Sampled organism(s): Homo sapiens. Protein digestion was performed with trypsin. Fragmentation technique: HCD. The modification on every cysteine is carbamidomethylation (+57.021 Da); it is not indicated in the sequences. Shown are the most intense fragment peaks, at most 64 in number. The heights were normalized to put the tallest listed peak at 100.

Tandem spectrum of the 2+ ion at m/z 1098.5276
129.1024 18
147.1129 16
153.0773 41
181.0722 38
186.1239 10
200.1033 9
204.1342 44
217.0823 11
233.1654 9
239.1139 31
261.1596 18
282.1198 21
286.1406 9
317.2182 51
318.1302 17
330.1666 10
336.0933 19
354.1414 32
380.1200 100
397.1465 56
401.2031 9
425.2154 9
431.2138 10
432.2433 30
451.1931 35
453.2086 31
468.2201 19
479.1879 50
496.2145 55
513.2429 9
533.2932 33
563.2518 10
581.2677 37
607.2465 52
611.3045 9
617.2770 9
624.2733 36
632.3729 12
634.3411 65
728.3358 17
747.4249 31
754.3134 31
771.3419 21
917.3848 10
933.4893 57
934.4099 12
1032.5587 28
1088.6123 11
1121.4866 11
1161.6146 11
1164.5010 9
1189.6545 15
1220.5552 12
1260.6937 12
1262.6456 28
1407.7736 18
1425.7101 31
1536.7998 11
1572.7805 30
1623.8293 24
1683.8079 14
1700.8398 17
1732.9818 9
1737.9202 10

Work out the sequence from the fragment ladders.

Precursor neutral mass is 2195.041 Da (m/z 1098.5276, charge state 2+).

y ladder (C-terminus first), start = water + proton (19.018):
y1 147.1129: +128.0951 = K
y2 204.1342: +57.0213 = G
y3 317.2182: +113.0840 = L/I
y4 432.2433: +115.0251 = D
y5 533.2932: +101.0499 = T
y6 634.3411: +101.0479 = T
y7 747.4249: +113.0838 = L/I
y ion 933.4893: +186.0644 = a mass that would fit W, or A + D, or E + G
y ion 1032.5587: +99.0694 = V
y ion 1262.6456: +230.0869 = a mass that would fit E + T
y ion 1425.7101: +163.0645 = Y
y ion 1572.7805: +147.0704 = F
y ion 1700.8398: +128.0593 = Q
Spacing between the final y ion and MH+: 495.21 = a gap, left open

b series, read from the N-terminus, starting from a proton (1.007):
b1 181.0722: +180.0649 = H with the terminal +43.01
b2 282.1198: +101.0476 = T
b3 397.1465: +115.0267 = D
b4 496.2145: +99.0680 = V
b5 624.2733: +128.0588 = Q
b6 771.3419: +147.0686 = F
b7 934.4099: +163.0680 = Y
b9 1164.5010: +230.0911 = a mass that would fit E + T, or M + V

Partial sequence: [Carbamyl]-HTDVQFY<gap 230.0911>V<gap 186.0644>LTTDLGK. Read L as L or I.

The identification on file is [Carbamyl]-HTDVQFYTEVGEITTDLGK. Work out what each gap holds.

TE weighs 230.090, for the gap of 230.0911.
GE weighs 186.064, for the gap of 186.0644.
Calculated mass 2195.038 Da; observed 2195.041 Da.

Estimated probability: 0.99
Fragment annotation:
  129.1024 y1-18
  147.1129 y1
  153.0773 a1
  181.0722 b1
  186.1239 y2-18
  204.1342 y2
  217.0823 int(TD)
  282.1198 b2
  286.1406 int(EVG)
  317.2182 y3
  318.1302 int(TTD)
  330.1666 int(TEV)
  397.1465 b3
  401.2031 int(GEIT)
  431.2138 int(ITTD)
  432.2433 y4
  468.2201 a4
  496.2145 b4
  533.2932 y5
  607.2465 b5-17
  624.2733 b5
  634.3411 y6
  747.4249 y7
  754.3134 b6-17
  771.3419 b6
  917.3848 b7-17
  933.4893 y9
  934.4099 b7
  1032.5587 y10
  1164.5010 b9
  1262.6456 y12
  1425.7101 y13
  1572.7805 y14
  1683.8079 y15-17
  1700.8398 y15
Further peaks fit a co-eluting peptide: FLAQLSEFATTNQISLGSLR, 2+, precursor 1098.59. Ions: b2 261.1596, y6 632.3729, y10 1088.6123, y11 1189.6545, y12 1260.6937, y14 1536.7998, y15 1623.8293